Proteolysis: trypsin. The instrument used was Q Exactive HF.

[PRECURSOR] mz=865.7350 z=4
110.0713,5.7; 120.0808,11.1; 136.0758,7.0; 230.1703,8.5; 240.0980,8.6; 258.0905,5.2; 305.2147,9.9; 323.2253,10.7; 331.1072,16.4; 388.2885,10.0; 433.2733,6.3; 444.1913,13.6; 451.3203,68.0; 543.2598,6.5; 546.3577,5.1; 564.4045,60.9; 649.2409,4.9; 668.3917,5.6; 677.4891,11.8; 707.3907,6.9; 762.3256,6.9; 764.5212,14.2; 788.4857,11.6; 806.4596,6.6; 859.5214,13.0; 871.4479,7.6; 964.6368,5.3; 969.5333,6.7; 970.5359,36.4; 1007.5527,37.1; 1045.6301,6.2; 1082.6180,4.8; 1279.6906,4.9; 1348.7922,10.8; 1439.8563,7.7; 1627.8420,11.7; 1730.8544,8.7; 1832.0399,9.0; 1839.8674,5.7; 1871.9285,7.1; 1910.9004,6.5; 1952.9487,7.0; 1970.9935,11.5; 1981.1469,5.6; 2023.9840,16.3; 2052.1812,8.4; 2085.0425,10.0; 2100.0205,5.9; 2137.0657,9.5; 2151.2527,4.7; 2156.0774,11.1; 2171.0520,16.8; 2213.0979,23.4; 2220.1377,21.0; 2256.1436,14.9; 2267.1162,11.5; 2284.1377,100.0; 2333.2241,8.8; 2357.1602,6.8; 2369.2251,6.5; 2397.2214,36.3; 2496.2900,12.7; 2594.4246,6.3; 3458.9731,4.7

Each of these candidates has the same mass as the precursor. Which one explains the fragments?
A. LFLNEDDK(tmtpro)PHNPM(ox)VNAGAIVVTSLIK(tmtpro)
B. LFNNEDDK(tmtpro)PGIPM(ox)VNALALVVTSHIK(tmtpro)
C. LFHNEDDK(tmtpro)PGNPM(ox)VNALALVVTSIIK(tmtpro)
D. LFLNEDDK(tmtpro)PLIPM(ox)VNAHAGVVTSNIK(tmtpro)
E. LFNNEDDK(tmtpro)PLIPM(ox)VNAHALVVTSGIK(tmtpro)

Choice A (LFLNEDDK(tmtpro)PHNPM(ox)VNAGAIVVTSLIK(tmtpro)). Matched b and y ions stand at 15 for A, 3 for B, 10 for C, 4 for D and 2 for E.

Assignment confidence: probable, 85%
Alternatives: LFLNEDDK(tmtpro)PHNP(ox)MVNAGAIVVTSLIK(tmtpro) (unlikely, 10%)
Peak labels, taking the likeliest candidate:
H immonium: 110.0713
F immonium: 120.0808
whole tag: 305.2147
y1: 451.3203
y2: 564.4045
y3: 677.4891
y4: 764.5212
y14-H2O++: 859.5214
y6: 964.6368
y18-NH3++: 1082.6180
b8: 1279.6906
b11: 1627.8420
b13: 1871.9285
b14: 1970.9935
b15: 2085.0425
b16: 2156.0774
b17: 2213.0979
b18-CH4SO: 2220.1377
a18: 2256.1436
b18-NH3: 2267.1162
b18: 2284.1377
b19-CH4SO: 2333.2241
a19: 2369.2251
b19: 2397.2214
b20: 2496.2900